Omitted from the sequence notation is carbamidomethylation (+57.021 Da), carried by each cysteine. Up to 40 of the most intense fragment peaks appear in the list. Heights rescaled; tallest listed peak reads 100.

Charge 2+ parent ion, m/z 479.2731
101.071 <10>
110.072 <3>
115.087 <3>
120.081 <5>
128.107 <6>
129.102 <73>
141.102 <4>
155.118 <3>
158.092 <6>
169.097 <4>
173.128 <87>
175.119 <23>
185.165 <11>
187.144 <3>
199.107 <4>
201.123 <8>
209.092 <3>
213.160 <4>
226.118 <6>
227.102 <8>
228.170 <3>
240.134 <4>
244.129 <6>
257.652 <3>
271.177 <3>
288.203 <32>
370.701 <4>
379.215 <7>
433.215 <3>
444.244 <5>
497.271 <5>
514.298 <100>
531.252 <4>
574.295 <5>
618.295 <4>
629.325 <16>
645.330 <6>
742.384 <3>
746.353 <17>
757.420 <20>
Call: TVKDPELR, 99%
Chemical formula: C41H72N12O14; Monoisotopic mass: 956.5291 Da; Matched intensity: 65%; Cleavages seen: 5 of 7; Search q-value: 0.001; From protein: Mg-protoporphyrin IX chelatase (Synpcc7942_0583, Q31QQ4); Protein positions: 217-224; Precursor neutral mass: 956.532 Da; Order not fixed by the main ion series: T1-V2, P5-E6
Peaks accounted for: 158.092 (y1-NH3), 173.128 (a2), 175.119 (y1), 199.107 (int PE-CO), 201.123 (b2), 209.092 (int PE-H2O), 227.102 (int PE), 228.170 (int VK), 244.129 (int KD), 257.652 (y4 2+), 271.177 (y2-NH3), 288.203 (y2), 370.701 (y6-NH3 2+), 379.215 (y6 2+), 444.244 (b4), 497.271 (y4-NH3), 514.298 (y4), 629.325 (y5), 757.420 (y6)

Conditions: This one is from Synechococcus elongatus PCC 7942 = FACHB-805. Isolated thylakoid membranes digested in-solution with trypsin (Rapigest, ammonium bicarbonate), C18 StageTip desalting; nanoLC-MS/MS on a Q Exactive in data-dependent top-10 mode; label-free quantification in Progenesis QI. Experimental condition: strain: PCC 7942; material: isolated thylakoid membranes; genotype: wild type; medium: BG11; treatment: growth light (40 µmol photons m-2 s-1); time: 14 days. Protein digestion was performed with trypsin. The measurements were made on Q Exactive.